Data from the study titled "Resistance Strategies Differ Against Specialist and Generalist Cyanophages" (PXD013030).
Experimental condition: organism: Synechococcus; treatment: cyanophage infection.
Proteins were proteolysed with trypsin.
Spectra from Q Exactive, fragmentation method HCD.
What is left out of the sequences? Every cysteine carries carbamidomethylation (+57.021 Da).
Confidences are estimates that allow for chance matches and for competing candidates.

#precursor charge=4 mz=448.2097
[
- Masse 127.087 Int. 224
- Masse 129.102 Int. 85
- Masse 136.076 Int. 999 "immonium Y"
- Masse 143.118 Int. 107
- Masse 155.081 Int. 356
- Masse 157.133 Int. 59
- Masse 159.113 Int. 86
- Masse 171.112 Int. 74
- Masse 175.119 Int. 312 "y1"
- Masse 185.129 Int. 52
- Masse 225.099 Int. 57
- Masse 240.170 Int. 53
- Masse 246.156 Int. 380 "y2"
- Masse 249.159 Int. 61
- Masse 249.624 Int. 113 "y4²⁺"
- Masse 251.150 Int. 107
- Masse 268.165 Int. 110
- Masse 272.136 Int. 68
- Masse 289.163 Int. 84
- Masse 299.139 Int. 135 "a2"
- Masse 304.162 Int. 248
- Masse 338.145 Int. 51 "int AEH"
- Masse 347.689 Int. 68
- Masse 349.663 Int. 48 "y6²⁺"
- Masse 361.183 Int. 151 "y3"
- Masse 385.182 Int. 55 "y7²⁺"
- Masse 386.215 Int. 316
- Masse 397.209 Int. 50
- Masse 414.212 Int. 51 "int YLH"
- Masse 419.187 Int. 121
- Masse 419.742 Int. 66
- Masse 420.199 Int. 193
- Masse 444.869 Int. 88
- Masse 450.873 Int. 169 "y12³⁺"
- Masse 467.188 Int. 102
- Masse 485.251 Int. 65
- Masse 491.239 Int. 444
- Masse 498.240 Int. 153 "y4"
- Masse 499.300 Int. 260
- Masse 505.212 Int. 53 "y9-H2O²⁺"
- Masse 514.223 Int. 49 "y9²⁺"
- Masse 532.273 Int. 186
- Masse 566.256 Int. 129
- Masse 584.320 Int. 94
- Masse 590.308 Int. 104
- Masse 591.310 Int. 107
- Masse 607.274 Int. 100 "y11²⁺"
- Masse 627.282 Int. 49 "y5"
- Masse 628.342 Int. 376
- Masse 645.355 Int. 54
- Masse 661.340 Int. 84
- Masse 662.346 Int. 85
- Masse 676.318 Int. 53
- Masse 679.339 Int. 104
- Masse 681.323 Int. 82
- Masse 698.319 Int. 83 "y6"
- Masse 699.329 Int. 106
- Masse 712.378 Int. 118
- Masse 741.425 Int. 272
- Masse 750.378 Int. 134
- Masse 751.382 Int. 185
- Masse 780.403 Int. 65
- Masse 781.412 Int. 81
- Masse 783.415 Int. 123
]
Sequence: YYLHSVEEAAEHN[+0.9840]AR
P(correct): 0.99
Modifications: deamidation on N13
Chemical formula: C78H112N22O27
Precursor mass error: +1.7 ppm